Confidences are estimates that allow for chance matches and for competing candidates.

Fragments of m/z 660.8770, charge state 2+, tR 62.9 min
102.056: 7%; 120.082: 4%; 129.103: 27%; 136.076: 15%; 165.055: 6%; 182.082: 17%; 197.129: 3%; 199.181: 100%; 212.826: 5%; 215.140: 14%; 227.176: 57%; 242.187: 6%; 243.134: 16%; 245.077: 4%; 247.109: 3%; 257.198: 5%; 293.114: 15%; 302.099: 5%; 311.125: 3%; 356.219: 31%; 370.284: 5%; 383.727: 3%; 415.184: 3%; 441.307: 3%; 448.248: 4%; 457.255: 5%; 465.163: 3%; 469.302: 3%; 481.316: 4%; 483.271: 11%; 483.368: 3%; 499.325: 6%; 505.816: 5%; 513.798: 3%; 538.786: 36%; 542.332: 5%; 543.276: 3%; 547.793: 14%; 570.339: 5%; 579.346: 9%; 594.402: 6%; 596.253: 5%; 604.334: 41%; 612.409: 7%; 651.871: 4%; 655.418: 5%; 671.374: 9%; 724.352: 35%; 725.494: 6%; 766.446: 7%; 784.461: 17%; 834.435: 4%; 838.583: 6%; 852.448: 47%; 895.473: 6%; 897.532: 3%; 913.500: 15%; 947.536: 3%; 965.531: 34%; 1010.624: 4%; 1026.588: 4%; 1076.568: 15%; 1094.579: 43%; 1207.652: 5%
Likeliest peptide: LLEIKKIGDEY (near certain, 99%)
Mods: none
Calculated mass: 1319.7337 Da
Backbone bonds with an ion: 9 of 10
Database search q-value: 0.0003
Protein: T-complex protein 1 subunit gamma (CCT3, P49368)
Neutral mass: 1319.739 Da
Explained peaks:
102.056 imm. E
136.076 imm. Y
182.082 y1
199.181 a2
215.140 internal LE-CO
227.176 b2
242.187 internal IK
243.134 internal LE
245.077 internal DE
257.198 internal KK
293.114 y2-H2O
302.099 internal GDE
311.125 y2
356.219 b3
370.284 internal IKK
415.184 internal IGDE
441.307 a4
465.163 y4-H2O
469.302 b4
483.271 y8++
483.368 internal IKKI
499.325 internal EIKK
505.816 b9++
538.786 y9-H2O++
547.793 y9++
570.339 b10++
596.253 y5
604.334 y10++
651.871 p-H2O++
724.352 y6
725.494 b6
834.435 y7-H2O
838.583 b7
852.448 y7
965.531 y8
1010.624 b9
1076.568 y9-H2O
1094.579 y9
1207.652 y10

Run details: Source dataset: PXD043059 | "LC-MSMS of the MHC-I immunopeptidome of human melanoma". The biological source of the sample is Homo sapiens. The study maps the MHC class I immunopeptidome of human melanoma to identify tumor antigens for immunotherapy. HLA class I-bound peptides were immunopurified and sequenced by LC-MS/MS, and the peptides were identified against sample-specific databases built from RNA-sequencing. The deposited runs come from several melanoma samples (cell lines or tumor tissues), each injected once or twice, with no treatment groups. Sample details: extract: MHC class I immunoprecipitated peptides. Protease treatment was omitted before the peptides were measured. Spectra were acquired on orbitrap.